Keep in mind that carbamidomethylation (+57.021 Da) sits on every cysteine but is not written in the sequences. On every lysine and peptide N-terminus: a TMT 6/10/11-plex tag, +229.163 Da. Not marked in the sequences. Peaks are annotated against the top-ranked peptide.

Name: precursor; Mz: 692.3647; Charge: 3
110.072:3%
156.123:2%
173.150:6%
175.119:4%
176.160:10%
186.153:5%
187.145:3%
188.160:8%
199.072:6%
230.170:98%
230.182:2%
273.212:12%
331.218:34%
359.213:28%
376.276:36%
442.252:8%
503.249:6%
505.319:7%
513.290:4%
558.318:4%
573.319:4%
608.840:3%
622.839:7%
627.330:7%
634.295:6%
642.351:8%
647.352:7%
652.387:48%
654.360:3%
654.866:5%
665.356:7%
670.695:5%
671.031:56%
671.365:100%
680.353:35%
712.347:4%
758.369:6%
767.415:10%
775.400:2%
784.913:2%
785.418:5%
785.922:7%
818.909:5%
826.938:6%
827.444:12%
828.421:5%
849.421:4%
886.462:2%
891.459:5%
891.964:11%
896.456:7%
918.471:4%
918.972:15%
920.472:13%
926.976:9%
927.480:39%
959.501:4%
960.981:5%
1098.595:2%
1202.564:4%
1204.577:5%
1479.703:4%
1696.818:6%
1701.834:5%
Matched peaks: 230.170 [whole tag], 331.218 [a1], 359.213 [b1], 376.276 [y1], 442.252 [b2-CH4SO], 505.319 [y2], 513.290 [b3-CH4SO], 627.330 [b4-CH4SO], 652.387 [y3], 671.031 [p-CH4SO+++], 671.365 [p-CH4SO+++ iso1], 712.347 [b8++], 758.369 [b5-CH4SO], 767.415 [y4], 785.418 [y9++], 785.922 [y9++ iso1], 896.456 [y5]
Putative peptide: EM[+15.9949]ANMKEDFEK
Conf.: 0.75
Close rivals: EMANM[+15.9949]KEDFEK [0.20]
Source protein: Myosin-4 (Myh4, Q5SX39)
Species: Mus musculus

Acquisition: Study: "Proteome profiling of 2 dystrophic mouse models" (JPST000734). Taxonomy: Mus musculus. Enzymatic digestion was performed using trypsin. Instrument used: Q Exactive. Fragmentation used: HCD.